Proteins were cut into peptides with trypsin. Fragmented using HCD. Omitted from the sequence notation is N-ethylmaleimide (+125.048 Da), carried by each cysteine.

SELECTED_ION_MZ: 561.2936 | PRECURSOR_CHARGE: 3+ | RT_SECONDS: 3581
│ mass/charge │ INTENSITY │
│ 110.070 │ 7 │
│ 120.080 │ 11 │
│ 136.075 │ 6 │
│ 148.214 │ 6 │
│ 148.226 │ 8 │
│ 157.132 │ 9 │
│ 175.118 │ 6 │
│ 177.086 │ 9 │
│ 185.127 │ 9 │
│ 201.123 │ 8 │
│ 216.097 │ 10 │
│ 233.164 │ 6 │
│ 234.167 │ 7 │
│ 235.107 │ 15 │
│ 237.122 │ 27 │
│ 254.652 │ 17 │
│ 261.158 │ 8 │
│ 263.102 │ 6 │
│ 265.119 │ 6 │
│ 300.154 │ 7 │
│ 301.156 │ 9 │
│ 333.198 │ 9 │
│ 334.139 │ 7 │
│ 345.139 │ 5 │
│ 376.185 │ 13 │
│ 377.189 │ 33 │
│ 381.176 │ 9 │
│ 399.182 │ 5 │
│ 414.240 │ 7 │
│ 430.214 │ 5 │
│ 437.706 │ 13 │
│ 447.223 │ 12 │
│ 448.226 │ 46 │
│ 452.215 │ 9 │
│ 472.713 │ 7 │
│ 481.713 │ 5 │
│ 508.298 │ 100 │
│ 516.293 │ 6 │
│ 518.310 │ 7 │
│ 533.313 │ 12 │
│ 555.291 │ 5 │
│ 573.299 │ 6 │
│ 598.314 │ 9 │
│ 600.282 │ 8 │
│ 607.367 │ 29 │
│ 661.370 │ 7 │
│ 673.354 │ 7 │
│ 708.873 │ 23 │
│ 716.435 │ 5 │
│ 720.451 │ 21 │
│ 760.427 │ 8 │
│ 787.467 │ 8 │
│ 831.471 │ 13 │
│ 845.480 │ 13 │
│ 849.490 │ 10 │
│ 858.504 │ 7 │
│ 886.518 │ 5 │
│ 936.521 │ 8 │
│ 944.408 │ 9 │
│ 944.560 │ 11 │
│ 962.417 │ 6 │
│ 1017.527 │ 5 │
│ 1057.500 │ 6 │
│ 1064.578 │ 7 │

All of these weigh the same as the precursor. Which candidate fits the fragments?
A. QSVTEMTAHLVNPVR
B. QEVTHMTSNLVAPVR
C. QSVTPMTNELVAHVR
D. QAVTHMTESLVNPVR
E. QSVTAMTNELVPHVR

The answer is E. Matches among the b and y ions: 2 for A, 1 for B, 2 for C, 2 for D and 10 for E.

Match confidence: 0.99
Peaks accounted for:
- immonium H, 110.070
- y1, 175.118
- b2, 216.097
- y4++, 254.652
- TNE internal, 345.139
- b4-NH3, 399.182
- y4, 508.298
- precursor-H2O+++, 555.291
- y10++, 598.314
- b6-H2O, 600.282
- y5, 607.367
- y6, 720.451
- y7-H2O, 831.471
- y7, 849.490
- b9-H2O, 944.408
- b9, 962.417
- b10-H2O, 1057.500
- y9, 1064.578